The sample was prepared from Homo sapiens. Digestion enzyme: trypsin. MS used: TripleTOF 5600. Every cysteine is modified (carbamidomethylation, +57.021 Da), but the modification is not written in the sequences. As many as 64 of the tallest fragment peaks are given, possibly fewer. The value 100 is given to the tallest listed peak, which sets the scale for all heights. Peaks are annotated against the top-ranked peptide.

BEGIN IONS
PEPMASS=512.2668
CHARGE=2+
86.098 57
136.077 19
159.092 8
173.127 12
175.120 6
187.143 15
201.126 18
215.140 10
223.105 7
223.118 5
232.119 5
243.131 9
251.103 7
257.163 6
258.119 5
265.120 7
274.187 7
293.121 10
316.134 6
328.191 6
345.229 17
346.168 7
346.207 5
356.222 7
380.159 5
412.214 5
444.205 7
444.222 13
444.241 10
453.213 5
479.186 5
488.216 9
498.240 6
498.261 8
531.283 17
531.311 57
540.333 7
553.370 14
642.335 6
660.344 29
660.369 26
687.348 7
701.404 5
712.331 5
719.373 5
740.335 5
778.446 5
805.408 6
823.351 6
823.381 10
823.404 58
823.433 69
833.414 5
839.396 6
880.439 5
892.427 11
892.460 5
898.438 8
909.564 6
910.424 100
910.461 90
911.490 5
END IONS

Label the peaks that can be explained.
ion	m/z
y1 +R	175.120
y2 +V	274.187
y3 +A	345.229
y4 +W	531.311
y5 +E	660.344
y6 +Y	823.404
y6++	412.214
y7 +S	910.461
b2 +IS	201.126
y2-NH3	257.163
y5-H2O	642.335
y6-H2O	805.408
y7-H2O	892.427
a2	173.127
imm L/I	86.098
imm Y	136.077
imm W	159.092

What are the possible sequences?
ISYEWAVR
P(correct): 99%
Not ruled out: none close

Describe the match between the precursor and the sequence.
Since the calculated m/z is 512.2665, the error works out to +0.5 ppm.

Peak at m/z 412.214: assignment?
For m/z 412.214, the assignment is y6++: the last 6 residues (YEWAVR), charge 2+.

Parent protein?
Pogo transposable element with ZNF domain (POGZ, Q7Z3K3), residues 1067 to 1074.

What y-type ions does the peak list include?
y1, y2, y3, y4, y5, y6 and y7.